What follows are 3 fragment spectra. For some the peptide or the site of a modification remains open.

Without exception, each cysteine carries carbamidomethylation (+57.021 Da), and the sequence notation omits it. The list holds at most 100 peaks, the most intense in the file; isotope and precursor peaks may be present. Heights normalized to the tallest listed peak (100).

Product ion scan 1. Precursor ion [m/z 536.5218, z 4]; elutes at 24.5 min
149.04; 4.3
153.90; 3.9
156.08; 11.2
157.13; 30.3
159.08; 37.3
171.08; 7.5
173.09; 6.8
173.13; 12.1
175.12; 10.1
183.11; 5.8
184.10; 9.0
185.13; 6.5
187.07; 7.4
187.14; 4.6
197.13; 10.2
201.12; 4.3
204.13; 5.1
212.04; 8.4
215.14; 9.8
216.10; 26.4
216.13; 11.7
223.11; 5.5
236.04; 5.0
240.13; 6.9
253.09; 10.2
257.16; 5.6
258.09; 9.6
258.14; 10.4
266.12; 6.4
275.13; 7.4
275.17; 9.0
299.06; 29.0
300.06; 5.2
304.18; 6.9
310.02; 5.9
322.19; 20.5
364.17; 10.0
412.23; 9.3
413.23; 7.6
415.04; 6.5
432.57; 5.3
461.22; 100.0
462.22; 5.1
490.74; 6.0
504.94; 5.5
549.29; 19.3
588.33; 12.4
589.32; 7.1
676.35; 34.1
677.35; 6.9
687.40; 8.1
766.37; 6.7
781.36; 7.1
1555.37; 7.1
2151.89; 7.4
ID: ALHN(deam)AECQKTVTISKPCGK
Chance of being right: 0.60
Could also be: ALHNAECQ(deam)KTVTISKPCGK [0.25]; none of these [0.15]
Fragment ions (best match): 157.13: a2; 185.13: b2; 204.13: y2; 304.18: b3-H2O; 322.19: b3; 364.17: y3; 461.22: y4; 462.22: y4+i; 589.32: y5; 676.35: y6; 677.35: y6+i

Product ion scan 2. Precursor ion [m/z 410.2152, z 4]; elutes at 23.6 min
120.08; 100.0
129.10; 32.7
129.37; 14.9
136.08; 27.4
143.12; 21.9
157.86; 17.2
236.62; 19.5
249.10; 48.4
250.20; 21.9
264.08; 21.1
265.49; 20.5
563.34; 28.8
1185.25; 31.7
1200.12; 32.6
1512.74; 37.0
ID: KLVSQEEMEFIQR selected as M+1
Chance of being right: 0.60
Could also be: none of these [0.40]
Fragment ions: 120.08: F immonium; 563.34: y4

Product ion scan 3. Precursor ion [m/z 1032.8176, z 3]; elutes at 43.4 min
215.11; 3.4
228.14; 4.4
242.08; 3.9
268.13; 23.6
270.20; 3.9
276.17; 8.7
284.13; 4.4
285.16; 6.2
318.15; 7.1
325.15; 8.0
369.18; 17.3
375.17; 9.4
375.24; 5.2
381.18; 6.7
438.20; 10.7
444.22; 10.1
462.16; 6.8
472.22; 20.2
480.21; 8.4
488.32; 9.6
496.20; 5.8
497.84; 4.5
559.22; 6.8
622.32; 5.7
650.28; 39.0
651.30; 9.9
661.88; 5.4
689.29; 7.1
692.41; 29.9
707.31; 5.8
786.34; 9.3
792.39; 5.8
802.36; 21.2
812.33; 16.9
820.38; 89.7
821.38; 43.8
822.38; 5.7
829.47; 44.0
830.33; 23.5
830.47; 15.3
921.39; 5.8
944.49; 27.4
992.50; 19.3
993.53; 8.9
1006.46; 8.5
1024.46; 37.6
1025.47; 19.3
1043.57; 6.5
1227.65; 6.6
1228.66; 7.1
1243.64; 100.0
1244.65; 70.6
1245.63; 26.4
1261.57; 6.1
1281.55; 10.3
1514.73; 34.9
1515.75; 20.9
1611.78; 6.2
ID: GFP(ox)GPP(ox)GPDGLP(ox)GSM(ox)GPP(ox)GTP(ox)SVDHGFLVTR
Chance of being right: 0.25
Could also be: GFP(ox)GPP(ox)GPDGLP(ox)GSMGP(ox)P(ox)GTP(ox)SVDHGFLVTR [0.10]; none of these [0.65]
These differ only in where the modification sits.
Fragment ions (best match): 268.13: int P(ox)GP; 276.17: y2; 318.15: b3; 325.15: int GPP(ox)G; 369.18: int PP(ox)GT; 375.17: b4; 375.24: y3; 381.18: int P(ox)GPP(ox); 438.20: int P(ox)GPP(ox)G; 444.22: a5; 472.22: b5; 480.21: int PP(ox)GPD; 488.32: y4; 622.32: y11²⁺; 692.41: y6; 829.47: y7; 830.47: y7+i; 944.49: y8; 1006.46: b11-H2O; 1024.46: b11; 1025.47: b11+i; 1043.57: y9; 1243.64: y11; 1244.65: y11+i; 1281.55: b14; 1514.73: y14

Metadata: Organism of origin: Homo sapiens. The proteins had been digested by trypsin. Tandem mass spectra were obtained on Q Exactive by means of HCD fragmentation.